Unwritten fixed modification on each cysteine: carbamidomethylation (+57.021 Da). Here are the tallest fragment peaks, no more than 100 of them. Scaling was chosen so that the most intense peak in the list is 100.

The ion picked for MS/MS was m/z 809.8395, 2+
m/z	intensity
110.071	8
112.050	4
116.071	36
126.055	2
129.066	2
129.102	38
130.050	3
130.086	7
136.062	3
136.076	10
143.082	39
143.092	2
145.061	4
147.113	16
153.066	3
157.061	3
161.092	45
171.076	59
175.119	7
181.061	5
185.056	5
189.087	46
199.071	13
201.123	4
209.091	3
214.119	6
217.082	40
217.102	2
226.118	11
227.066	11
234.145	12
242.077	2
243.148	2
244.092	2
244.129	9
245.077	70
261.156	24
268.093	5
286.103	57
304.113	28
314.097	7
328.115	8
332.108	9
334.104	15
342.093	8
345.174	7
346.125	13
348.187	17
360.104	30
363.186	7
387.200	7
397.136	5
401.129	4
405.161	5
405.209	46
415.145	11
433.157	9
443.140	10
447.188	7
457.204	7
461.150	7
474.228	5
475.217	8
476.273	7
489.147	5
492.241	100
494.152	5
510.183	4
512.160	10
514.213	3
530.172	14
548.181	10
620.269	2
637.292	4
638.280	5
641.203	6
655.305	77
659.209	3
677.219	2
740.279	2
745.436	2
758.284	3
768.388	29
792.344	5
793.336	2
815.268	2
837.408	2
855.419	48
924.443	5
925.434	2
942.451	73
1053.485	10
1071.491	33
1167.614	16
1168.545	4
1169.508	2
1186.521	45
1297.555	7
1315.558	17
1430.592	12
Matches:
1. STDEDESSLYSGSNK: 99%
Chemical formula: C64H99N17O32; Theoretical neutral mass: 1617.6642 Da; Matched intensity: 80%; Bond coverage: 13 of 14; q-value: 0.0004; Protein match: Conserved oligomeric Golgi complex subunit 8 (LOC118268922, A0A2H1X0R0); Position in protein: 222-236; Taxon: Spodoptera frugiperda; Precursor neutral mass: 1617.664 Da
What each peak is:
492.241: y(5)
655.305: y(6)
942.451: y(9)
245.077: int(DE)
171.076: b(2)-18
286.103: b(3)-18
855.419: y(8)
189.087: b(2)
405.209: y(4)
1186.521: y(11)
161.092: a(2)
217.082: int(TD)
129.102: y(1)-18
1071.491: y(10)
360.104: int(DED)
768.388: y(7)
304.113: b(3)
261.156: y(2)
348.187: y(3)
1315.558: y(12)
147.113: y(1)
530.172: b(5)-18
199.071: int(TD-18)
346.125: int(TDE)
1430.592: y(13)
227.066: int(DE-18)
415.145: b(4)-18
136.076: immonium Y
1053.485: y(10)-18
548.181: b(5)
332.108: int(DES)
433.157: b(4)
244.129: y(2)-17
328.115: int(TDE-18)
342.093: int(DED-18)
475.217: y(5)-17
1297.555: y(12)-18
314.097: int(DES-18)
461.150: int(TDED)
130.086: y(1)-17
387.200: y(4)-18
474.228: y(5)-18
924.443: y(9)-18
638.280: y(6)-17
489.147: int(DEDE)
405.161: a(4)
637.292: y(6)-18
201.123: int(SL)
145.061: int(SG)
659.209: b(6)-18
677.219: b(6)
925.434: y(9)-17
837.408: y(8)-18

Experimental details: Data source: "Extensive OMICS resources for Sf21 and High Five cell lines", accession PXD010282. The study's record names Spodoptera frugiperda and Trichoplusia ni. Digestion was done with trypsin. Fragment m/z values are singly charged equivalents where a charge could be assigned, and as recorded otherwise.